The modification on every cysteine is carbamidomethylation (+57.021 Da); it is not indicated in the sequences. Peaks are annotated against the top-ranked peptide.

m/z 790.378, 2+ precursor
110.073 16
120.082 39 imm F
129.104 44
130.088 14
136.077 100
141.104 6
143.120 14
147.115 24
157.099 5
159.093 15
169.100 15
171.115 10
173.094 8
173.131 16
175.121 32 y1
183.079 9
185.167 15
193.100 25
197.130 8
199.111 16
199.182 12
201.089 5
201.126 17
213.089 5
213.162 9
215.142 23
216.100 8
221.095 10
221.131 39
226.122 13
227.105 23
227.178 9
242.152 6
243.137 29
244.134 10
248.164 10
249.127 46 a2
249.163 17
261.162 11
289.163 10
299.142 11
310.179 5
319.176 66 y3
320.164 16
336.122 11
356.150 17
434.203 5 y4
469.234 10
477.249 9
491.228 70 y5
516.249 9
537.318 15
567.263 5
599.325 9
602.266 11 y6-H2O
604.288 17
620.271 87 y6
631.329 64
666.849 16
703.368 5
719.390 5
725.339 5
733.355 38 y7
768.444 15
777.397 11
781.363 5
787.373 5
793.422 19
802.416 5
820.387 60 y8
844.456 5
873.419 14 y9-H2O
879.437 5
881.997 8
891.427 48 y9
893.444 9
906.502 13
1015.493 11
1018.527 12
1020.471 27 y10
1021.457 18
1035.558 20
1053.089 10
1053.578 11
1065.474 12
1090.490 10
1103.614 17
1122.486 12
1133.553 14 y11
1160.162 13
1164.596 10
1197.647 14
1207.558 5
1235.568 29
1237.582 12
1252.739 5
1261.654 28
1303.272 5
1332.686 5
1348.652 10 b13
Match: FQ[Deamidated]GILEASLEGDSGR - moderate; FQGILEASLEGDSGR as its M+1 isotope - very low
A deamidated peptide is hard to tell from a heavier isotope of the unmodified one.
Species: Homo sapiens | Neutral mass: 1578.741 Da

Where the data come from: The sample material stems from Homo sapiens. Dissociation method: HCD.